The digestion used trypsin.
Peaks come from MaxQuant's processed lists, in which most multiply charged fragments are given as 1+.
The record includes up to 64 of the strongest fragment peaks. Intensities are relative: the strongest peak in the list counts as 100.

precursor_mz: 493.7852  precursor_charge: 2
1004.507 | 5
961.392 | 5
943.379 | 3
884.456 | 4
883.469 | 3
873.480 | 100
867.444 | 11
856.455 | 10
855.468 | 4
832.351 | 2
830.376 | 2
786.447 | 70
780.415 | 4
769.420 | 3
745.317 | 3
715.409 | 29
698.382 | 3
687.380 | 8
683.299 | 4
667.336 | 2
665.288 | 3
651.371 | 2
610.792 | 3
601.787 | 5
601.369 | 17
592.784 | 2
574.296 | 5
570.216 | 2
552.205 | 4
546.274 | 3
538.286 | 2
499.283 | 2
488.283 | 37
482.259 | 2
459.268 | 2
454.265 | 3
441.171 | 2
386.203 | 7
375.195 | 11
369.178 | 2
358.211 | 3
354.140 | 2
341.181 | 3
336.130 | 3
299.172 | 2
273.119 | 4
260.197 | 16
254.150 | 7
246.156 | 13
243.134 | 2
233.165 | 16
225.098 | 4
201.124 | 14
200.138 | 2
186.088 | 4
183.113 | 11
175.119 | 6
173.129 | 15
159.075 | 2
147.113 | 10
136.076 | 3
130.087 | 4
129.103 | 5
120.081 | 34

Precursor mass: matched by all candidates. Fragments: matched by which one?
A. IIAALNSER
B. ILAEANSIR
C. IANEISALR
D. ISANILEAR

Answer: D
Matched ions (b and y): 2 for A, 2 for B, 3 for C and 12 for D.

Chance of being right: 99%
Peak annotations: 873.480 = y8 | 786.447 = y7 | 488.283 = y4 | 715.409 = y6 | 601.369 = y5 | 173.129 = a2 | 201.124 = b2 | 246.156 = y2 | 183.113 = b2-H2O | 375.195 = y3 | 856.455 = y8-NH3 | 254.150 = b3-H2O | 386.203 = b4 | 175.119 = y1 | 273.119 = int(SAN) | 186.088 = int(AN) | 855.468 = y8-H2O | 358.211 = y6 2+ | 698.382 = y6-NH3 | 769.420 = y7-NH3 | 369.178 = b4-NH3 | 482.259 = b5-NH3 | 299.172 = int(ANI) | 159.075 = int(SA) | 243.134 = int(LE) | 499.283 = b5